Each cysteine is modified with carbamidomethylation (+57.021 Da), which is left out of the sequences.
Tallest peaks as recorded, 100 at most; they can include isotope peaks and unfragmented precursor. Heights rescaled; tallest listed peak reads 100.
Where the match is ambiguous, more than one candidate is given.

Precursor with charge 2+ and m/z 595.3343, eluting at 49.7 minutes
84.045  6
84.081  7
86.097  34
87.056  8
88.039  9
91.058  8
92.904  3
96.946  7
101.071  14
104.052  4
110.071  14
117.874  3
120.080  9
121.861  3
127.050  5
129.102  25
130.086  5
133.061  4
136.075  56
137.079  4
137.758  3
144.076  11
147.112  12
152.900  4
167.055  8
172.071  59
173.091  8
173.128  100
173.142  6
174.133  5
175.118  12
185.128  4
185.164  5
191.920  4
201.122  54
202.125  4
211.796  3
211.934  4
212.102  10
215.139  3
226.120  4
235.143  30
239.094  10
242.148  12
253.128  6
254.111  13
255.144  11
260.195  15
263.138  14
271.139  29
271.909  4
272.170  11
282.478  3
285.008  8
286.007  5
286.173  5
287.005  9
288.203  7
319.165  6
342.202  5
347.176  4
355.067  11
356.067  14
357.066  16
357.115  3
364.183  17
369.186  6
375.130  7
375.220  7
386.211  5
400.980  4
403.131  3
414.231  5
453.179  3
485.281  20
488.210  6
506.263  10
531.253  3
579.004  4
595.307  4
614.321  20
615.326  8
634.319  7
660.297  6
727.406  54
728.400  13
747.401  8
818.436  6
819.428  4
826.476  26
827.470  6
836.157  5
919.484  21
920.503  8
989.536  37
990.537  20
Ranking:
- TVYVLEVNPR	probable, 90%
Mods: none | Source protein: Carbamoyl phosphate synthase large chain (carB, A0A0K2GFT3) | Protein positions: 846-855 | Species: Nitrospira moscoviensis | Measured neutral mass: 1188.654 Da
Peak annotations:
| m/z | ion |
|---|---|
| 84.045 | E-H2O immonium |
| 86.097 | L/I immonium |
| 87.056 | N immonium |
| 136.075 | Y immonium |
| 137.079 | Y immonium iso1 |
| 173.128 | a2 |
| 174.133 | a2 iso1 |
| 175.118 | y1 |
| 201.122 | b2 |
| 202.125 | b2 iso1 |
| 212.102 | internal-NP |
| 235.143 | internal-VY-CO |
| 255.144 | y2-NH3 |
| 263.138 | internal-VY |
| 272.170 | y2 |
| 342.202 | internal-VLE |
| 364.183 | b3 |
| 369.186 | y3-NH3 |
| 386.211 | y3 |
| 485.281 | y4 |
| 614.321 | y5 |
| 615.326 | y5 iso1 |
| 727.406 | y6 |
| 826.476 | y7 |
| 989.536 | y8 |
| 990.537 | y8 iso1 |
Probably co-isolated: NGVTALQMDIK [z=2] - y1 147.112, b2 172.071, y2 260.195, b3 271.139, y3 375.220, y4 506.263, y5 634.319, y6 747.401, y7 818.436, y8 919.484

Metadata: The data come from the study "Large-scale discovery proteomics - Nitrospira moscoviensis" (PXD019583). The origin of the sample is Nitrospira moscoviensis. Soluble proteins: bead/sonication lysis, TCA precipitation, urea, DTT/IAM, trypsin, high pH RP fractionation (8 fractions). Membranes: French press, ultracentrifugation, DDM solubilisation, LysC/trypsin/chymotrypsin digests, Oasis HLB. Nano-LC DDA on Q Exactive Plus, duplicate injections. Peptides were produced with trypsin as the protease.